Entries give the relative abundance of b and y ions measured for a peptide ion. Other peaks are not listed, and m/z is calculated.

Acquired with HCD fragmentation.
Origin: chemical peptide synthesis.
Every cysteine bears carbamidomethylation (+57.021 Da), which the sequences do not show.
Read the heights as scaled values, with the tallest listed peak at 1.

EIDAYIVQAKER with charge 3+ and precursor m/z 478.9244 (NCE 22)
• 243.134(0.04) b2
• 316.180(0.03) y5++
• 365.714(0.19) y6++
• 422.256(0.55) y7++
• 503.294(0.03) y4
• 503.788(0.84) y8++
• 539.306(0.33) y9++
• 596.820(1.00) y10++
• 631.352(0.05) y5
• 653.362(0.02) y11++
• 730.421(0.05) y6
• 843.505(0.01) y7

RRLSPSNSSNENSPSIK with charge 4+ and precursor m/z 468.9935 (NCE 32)
• 147.113(0.23) y1
• 222.644(0.10) y4++
• 257.166(0.06) b4++
• 260.197(0.12) y2
• 266.160(0.03) y5++
• 300.167(0.02) b8+++
• 347.229(0.19) y3
• 349.209(0.23) b6++
• 367.192(0.04) b10+++
• 406.230(1.00) b7++
• 410.206(0.07) b11+++
• 444.282(0.72) y4
• 444.725(0.02) y8++
• 449.746(0.74) b8++
• 477.231(0.04) b13+++
• 493.262(0.54) b9++
• 531.314(0.40) y5
• 550.284(0.99) b10++
• 614.805(0.49) b11++
• 645.357(0.45) y6
• 671.827(0.19) b12++
• 715.343(0.02) b13++
• 774.399(0.16) y7
• 807.385(0.02) b15++
• 811.453(0.01) b7
• 888.442(0.15) y8

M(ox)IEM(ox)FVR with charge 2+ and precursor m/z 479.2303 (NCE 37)
• 175.119(1.00) y1
• 261.127(0.20) b2
• 274.187(0.38) y2
• 390.169(0.12) b3
• 405.713(0.12) y6++
• 421.256(0.60) y3
• 568.291(0.38) y4
• 697.334(0.67) y5
• 810.418(0.10) y6

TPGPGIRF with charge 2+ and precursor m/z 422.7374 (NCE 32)
• 166.086(0.86) y1
• 199.108(0.12) b2
• 256.129(0.04) b3
• 295.176(0.31) y5++
• 322.187(0.03) y2
• 323.687(0.04) y6++
• 340.198(0.02) b7++
• 372.214(0.33) y7++
• 435.271(0.03) y3
• 492.293(0.25) y4
• 589.346(0.47) y5
• 646.367(1.00) y6
• 679.389(0.02) b7
• 743.420(0.13) y7

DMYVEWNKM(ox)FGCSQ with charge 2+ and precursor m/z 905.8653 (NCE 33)
• 147.076(0.52) y1
• 234.108(0.72) y2
• 247.075(1.00) b2
• 394.139(0.12) y3
• 410.138(0.96) b3
• 451.161(0.05) y4
• 509.206(0.19) b4
• 587.244(0.02) y9++
• 598.229(0.10) y5
• 607.254(0.02) b9++
• 638.249(0.13) b5
• 745.264(0.05) y6
• 824.328(0.07) b6
• 873.359(0.14) y7
• 938.371(0.02) b7
• 987.402(0.12) y8
• 1173.482(0.11) y9
• 1213.502(0.04) b9
• 1302.524(0.07) y10

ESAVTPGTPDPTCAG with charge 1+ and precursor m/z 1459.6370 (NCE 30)
• 307.107(0.10) y3
• 488.235(0.05) b5
• 505.208(0.61) y5
• 620.234(0.03) y6
• 717.287(0.75) y7
• 818.335(0.12) y8
• 875.356(0.04) y9
• 972.409(1.00) y10
• 1073.457(0.23) y11

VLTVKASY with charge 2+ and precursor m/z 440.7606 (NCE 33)
• 182.081(0.28) y1
• 213.160(0.47) b2
• 269.113(0.13) y2
• 314.207(0.06) b3
• 340.150(0.03) y3
• 468.245(1.00) y4
• 567.314(0.29) y5
• 612.408(0.02) b6
• 668.361(0.80) y6
• 699.440(0.01) b7
• 781.445(0.14) y7

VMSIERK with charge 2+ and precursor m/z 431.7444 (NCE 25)
• 147.113(0.05) y1
• 231.116(0.17) b2
• 303.214(0.04) y2
• 316.690(0.11) y5++
• 318.148(0.03) b3
• 382.210(0.25) y6++
• 431.232(0.07) b4
• 432.257(0.40) y3
• 545.341(0.07) y4
• 632.373(1.00) y5
• 716.376(0.01) b6
• 763.413(0.22) y6

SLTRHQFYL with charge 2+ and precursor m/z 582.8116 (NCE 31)
• 132.102(0.04) y1
• 201.123(0.07) b2
• 295.165(0.22) y2
• 298.169(0.03) b5++
• 362.198(1.00) b6++
• 435.733(0.62) b7++
• 458.272(0.10) b4
• 482.754(0.02) y7++
• 517.264(0.19) b8++
• 595.331(0.36) b5
• 723.390(0.36) b6
• 863.452(0.04) y6
• 870.458(0.34) b7
• 964.500(0.18) y7
• 1033.521(0.04) b8